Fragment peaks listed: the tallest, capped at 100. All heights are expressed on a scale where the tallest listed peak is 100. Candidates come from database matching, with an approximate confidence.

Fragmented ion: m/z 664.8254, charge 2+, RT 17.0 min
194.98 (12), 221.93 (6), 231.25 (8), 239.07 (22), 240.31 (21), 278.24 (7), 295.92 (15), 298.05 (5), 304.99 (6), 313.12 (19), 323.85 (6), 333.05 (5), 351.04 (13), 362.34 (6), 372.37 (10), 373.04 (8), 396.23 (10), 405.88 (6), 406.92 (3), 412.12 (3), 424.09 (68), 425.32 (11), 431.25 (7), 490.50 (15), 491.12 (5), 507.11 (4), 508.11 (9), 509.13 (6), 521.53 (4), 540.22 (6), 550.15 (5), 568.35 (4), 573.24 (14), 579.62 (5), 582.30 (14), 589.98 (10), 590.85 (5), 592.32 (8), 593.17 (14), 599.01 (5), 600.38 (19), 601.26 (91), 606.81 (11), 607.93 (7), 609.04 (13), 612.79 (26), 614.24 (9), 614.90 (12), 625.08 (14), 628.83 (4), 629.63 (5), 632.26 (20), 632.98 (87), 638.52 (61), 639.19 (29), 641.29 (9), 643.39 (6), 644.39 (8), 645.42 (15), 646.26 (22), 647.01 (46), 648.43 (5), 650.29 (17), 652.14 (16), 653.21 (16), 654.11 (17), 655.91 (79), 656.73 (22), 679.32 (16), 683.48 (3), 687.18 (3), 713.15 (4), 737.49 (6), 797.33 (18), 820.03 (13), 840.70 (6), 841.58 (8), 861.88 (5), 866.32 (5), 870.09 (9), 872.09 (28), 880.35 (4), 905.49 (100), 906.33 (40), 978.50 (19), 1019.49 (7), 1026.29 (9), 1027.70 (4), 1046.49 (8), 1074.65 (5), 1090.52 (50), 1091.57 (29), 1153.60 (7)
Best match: THGQPASPTTM[Oxidation]GK, firm, 99%
Bonds covered: 6 of 12 | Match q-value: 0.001 | Precursor neutral mass: 1327.636 Da | Order not fixed by the main ion series: G3-Q4, P5-A6, P8-T10, M11-K13
Assignments: 351.04 = y3 +M[Oxidation]GK, 650.29 = y6 +PTT, 905.49 = y9 +PAS, 1090.52 = y11 +GQ, 614.24 = y12(2+) +H, 239.07 = b2 +TH, 424.09 = b4 +GQ, 592.32 = b6 +PA, 679.32 = b7 +S, 978.50 = b10 +PTT, 333.05 = y3-H2O, 632.26 = y6-H2O, 278.24 = b3-H2O, 396.23 = a4, 655.91 = p-H2O(2+), 906.33 = y9 M+1, 1091.57 = y11 M+1

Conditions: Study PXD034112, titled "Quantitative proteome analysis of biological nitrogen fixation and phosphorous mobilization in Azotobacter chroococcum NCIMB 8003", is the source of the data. Sample details: organism: Azotobacter chroococcum; strain: NCIMB 8003; material: cells. The digesting enzyme was trypsin. Instrument: Orbitrap Fusion, CID. MS2 resolution: low (0.5 m/z tolerance).